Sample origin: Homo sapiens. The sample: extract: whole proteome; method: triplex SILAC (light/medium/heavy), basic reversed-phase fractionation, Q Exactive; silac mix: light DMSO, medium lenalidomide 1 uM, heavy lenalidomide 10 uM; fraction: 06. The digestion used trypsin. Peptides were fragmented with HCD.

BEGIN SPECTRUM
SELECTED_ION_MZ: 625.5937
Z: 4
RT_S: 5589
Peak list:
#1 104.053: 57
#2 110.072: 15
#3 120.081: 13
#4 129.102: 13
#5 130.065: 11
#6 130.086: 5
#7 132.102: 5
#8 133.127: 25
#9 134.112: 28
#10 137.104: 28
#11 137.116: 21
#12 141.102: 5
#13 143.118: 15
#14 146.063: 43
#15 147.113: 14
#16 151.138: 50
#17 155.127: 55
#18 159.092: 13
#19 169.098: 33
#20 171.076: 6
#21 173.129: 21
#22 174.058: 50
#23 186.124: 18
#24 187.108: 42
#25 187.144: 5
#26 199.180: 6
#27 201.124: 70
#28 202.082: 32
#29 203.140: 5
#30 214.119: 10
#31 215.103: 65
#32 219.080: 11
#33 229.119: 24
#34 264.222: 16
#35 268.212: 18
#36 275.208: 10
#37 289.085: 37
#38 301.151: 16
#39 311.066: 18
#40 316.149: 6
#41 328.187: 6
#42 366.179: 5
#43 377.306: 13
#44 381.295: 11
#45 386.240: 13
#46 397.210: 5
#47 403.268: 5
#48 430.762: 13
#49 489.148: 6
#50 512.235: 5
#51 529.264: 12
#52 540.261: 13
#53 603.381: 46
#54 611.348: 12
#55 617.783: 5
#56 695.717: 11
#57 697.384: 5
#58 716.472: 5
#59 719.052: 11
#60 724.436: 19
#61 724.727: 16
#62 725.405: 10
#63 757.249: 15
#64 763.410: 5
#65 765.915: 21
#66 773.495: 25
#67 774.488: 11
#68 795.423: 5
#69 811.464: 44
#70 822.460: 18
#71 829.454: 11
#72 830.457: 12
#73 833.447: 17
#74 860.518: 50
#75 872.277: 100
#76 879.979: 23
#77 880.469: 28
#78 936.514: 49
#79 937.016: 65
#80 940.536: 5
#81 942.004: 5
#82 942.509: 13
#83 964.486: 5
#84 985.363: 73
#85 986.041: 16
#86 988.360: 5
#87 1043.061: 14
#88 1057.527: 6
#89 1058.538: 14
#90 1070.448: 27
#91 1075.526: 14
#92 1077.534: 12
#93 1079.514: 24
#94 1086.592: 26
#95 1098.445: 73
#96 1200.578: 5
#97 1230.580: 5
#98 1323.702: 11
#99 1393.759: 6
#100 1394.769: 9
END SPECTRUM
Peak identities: 147.113 y(1); 275.208 y(2); 403.268 y(3); 603.381 y(5); 716.472 y(6); 773.495 y(7); 860.518 y(8); 430.762 y(8)^2+; 1393.759 y(13); 697.384 y(13)^2+; 765.915 y(14)^2+; 822.460 y(15)^2+; 879.979 y(16)^2+; 936.514 y(17)^2+; 986.041 y(18)^2+; 1043.061 y(19)^2+; 695.717 y(19)^3+; 1086.592 y(20)^2+; 724.727 y(20)^3+; 215.103 b(2); 328.187 b(3); 529.264 b(5); 129.102 y(1)-18; 130.086 y(1)-17; 386.240 y(3)-17; 397.210 b(4)-18; 512.235 b(5)-17; 187.108 a(2); 301.151 int. SNV; 316.149 int. DLS; 366.179 int. DLH; 110.072 imm. H; 120.081 imm. F; 937.016 y(17)^2+ isotope; 1394.769 y(13) isotope
Hits:
- VDLSNVLDLHAFDSLSGISLQKK (confidence 99%)
Mods: none
Chemical formula: C111H183N29O36
Calculated monoisotopic mass: 2498.3381 Da
Matched intensity: 33%
Bond coverage: 16 of 22
Order not shown by the fragments: V1-D2, A11-L15, S19-L20